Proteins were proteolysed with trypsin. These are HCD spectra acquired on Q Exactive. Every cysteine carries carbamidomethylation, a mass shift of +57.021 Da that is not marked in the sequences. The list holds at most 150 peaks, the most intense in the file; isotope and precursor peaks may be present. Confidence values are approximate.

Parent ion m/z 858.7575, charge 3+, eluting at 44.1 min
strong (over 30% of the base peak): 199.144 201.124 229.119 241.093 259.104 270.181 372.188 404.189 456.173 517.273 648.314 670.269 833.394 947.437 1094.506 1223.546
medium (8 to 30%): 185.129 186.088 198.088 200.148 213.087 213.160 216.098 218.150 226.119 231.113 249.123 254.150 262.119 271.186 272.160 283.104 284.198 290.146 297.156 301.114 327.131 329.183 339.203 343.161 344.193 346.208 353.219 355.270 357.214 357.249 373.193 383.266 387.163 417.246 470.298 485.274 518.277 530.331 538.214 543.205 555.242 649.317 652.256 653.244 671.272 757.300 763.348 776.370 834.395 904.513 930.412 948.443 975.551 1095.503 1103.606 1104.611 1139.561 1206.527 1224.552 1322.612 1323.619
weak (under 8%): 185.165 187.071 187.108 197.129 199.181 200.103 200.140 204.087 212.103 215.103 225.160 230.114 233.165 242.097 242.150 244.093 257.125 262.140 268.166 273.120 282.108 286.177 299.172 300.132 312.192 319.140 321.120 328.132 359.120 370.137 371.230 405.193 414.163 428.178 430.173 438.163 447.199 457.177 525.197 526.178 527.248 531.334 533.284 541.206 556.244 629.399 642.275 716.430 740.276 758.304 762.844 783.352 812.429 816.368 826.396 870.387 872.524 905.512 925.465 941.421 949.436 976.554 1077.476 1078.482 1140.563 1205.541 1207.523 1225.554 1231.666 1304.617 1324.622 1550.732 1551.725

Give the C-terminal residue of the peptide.
The residue is arginine (R).

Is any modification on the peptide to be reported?
Modifications to report: none.

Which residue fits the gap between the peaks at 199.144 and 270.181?
The match is alanine (A): gap 71.037, residue mass 71.037.

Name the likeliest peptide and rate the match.
VVAISPDNEVDIVEFNGQMINDR
Reliability: 0.99

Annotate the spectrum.
b2 = 199.14; b3 = 270.18; y3 = 404.19; PDNEVD internal = 670.27; y7 = 833.39; y5 = 648.31; y8 = 947.44; y9 = 1094.51; y4 = 517.27; y10 = 1223.55; PDNE internal = 456.17; a4 = 355.27; y10 M+1 = 1224.55; b11 = 1139.56; PDN internal = 327.13; y8 M+1 = 948.44; y7 M+1 = 834.40; y2 = 290.15; y9 M+1 = 1095.50; AIS internal = 272.16; PDNEVD internal M+1 = 671.27; b4 = 383.27; PDNEV internal = 555.24; y6 = 776.37; y11 M+1 = 1323.62; y3-NH3 = 387.16; QMI internal = 373.19; y11 = 1322.61; b3 M+1 = 271.19; b5 = 470.30; y10-NH3 = 1206.53; y5 M+1 = 649.32; AIS-H2O internal = 254.15; y8-NH3 = 930.41; NEV internal = 343.16; VAI internal = 284.20; y4 M+1 = 518.28; VAIS internal = 371.23; FNG internal = 319.14; y11-H2O = 1304.62; b9 = 925.47; y10-NH3 M+1 = 1207.52; b11 M+1 = 1140.56; SPDN internal = 414.16; NGQ internal = 300.13; y10-H2O = 1205.54; y13 = 1550.73; y10 M+2 = 1225.55; FNGQ internal = 447.20; y13 M+1 = 1551.73; y7-NH3 = 816.37; y9-NH3 = 1077.48; PDN internal M+1 = 328.13; DNE internal = 359.12; PDNE internal M+1 = 457.18; y2-NH3 = 273.12; y3 M+1 = 405.19; y11 M+2 = 1324.62; PDNEV internal M+1 = 556.24

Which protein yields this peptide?
Inclusion body protein (ERJ77_15155, A0AAW4BDU3), residues 58 to 80 (not unique: other genes encoding it, 1).

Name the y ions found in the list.
y2, y3, y4, y5, y6, y7, y8, y9, y10, y11 and y13.

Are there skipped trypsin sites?
The peptide contains none.